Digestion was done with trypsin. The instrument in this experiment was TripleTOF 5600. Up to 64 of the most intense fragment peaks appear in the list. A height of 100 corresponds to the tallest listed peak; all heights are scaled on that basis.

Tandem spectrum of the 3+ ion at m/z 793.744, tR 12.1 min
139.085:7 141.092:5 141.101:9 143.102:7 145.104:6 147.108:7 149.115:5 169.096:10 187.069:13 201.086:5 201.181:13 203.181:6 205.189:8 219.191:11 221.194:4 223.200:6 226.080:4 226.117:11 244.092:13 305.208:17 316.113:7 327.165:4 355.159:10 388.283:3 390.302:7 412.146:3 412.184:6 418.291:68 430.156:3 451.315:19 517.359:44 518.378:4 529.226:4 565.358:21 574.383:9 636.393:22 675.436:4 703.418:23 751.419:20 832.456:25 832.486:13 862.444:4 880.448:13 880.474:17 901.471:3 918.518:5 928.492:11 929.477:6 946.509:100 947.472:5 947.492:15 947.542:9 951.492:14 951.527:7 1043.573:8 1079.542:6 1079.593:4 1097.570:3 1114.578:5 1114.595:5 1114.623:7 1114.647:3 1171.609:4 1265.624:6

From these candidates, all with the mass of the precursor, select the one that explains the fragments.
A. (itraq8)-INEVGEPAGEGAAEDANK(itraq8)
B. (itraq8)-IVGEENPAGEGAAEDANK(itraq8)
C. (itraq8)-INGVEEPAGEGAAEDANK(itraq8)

Answer: B
Count the b and y ions that match: 13 for A, 17 for B and 13 for C.

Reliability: 99%
Fragment matches: 141.10 (PA-CO internal), 169.10 (PA internal), 187.07 (GE internal), 201.09 (AE internal), 226.08 (EN-H2O internal), 226.12 (PAG internal), 244.09 (EN internal), 305.21 (tag ion), 316.11 (GEE internal), 355.16 (PAGE internal), 390.30 (a1+), 418.29 (b1+), 430.16 (GEEN internal), 451.32 (y1+), 517.36 (b2+), 565.36 (y2+), 574.38 (b3+), 636.39 (y3+), 703.42 (b4+), 751.42 (y4+), 832.49 (b5+), 862.44 (y5-H2O+), 880.47 (y5+), 918.52 (a6+), 928.49 (b6-H2O+), 929.48 (b6-NH3+), 946.51 (b6+), 951.49 (y6+), 1043.57 (b7+), 1079.54 (y8+), 1097.57 (b8-NH3+), 1114.60 (b8+), 1171.61 (b9+), 1265.62 (y10+)